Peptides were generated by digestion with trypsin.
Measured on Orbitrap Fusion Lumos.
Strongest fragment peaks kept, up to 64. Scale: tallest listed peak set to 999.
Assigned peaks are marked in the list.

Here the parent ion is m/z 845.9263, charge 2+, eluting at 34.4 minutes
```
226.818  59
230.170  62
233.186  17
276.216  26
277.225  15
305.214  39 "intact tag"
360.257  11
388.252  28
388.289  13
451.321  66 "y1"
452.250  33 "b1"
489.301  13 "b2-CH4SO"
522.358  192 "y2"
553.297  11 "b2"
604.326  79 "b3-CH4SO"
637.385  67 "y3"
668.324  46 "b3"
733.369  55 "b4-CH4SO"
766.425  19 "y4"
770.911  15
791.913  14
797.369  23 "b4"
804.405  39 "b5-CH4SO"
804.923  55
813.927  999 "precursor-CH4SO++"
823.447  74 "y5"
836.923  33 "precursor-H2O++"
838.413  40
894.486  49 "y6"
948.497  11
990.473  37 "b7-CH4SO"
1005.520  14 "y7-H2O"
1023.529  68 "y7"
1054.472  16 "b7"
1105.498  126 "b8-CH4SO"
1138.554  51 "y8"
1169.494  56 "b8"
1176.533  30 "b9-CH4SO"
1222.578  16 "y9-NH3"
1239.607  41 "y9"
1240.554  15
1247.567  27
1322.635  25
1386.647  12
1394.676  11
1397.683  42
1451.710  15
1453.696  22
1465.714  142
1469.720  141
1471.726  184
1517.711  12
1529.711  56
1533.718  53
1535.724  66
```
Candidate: [TMTpro]-M[Oxidation]TDEAGEDAK[TMTpro] - 0.99
Mods: a TMTpro tag on the N-terminus, oxidation on M1 and a TMTpro tag on K10; Chemical formula: C57[13C]14H117N13[15N]4O27S; Mass error: +0.2 ppm; Precursor neutral mass: 1689.838 Da